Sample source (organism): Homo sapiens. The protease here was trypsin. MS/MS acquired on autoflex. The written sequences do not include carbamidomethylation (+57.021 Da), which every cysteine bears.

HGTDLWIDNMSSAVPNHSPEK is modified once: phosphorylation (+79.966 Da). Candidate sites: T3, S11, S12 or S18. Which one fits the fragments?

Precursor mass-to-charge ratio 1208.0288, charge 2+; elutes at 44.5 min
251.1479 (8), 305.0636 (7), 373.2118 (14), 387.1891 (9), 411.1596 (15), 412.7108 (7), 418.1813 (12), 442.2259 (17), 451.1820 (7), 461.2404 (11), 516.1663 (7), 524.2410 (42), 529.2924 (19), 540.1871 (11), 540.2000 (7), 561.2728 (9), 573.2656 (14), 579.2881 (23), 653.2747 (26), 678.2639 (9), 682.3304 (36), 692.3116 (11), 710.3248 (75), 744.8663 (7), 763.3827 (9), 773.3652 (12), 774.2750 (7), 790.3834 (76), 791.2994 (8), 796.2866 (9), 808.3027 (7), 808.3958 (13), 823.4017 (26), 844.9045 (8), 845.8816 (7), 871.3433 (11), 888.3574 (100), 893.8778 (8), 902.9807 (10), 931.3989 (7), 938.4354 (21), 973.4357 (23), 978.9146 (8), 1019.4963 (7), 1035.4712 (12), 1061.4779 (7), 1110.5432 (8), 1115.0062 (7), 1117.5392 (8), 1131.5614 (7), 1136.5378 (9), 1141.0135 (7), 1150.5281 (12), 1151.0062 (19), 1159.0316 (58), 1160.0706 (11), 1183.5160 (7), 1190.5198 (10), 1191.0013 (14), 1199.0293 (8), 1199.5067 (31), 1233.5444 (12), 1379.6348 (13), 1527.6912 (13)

site: S18 | peptide: HGTDLWIDNMSSAVPNHS(+79.97)PEK. Ion evidence (y6 at 791.2994, y7 at 888.3574 and b14 at 1527.6912) fits S18, not S12. A fit to y6 at 791.2994, y7 at 888.3574 and b14 at 1527.6912 is obtained with S18 and not with S11. The ion evidence from b5 at 524.2410, b6 at 710.3248 and y7 at 888.3574 matches a modified S18 and not a modification on T3.

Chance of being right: 0.99
Peak identities: 373.21 y3, 540.20 y4, 791.30 y6, 888.36 y7, 411.16 b4, 524.24 b5, 710.32 b6, 823.40 b7, 938.44 b8, 1183.52 b10, 1527.69 b14, 442.23 y4-H3PO4, 579.29 y5-H3PO4, 774.28 y6-NH3, 790.38 y7-H3PO4, 871.34 y7-NH3, 1379.63 y13-H3PO4, 692.31 b6-H2O, 1035.47 b9-NH3, 682.33 a6, 1159.03 precursor-H3PO4^2+, 1199.03 precursor-H2O^2+, 1199.51 precursor-NH3^2+, 305.06 internal HS(+79.97)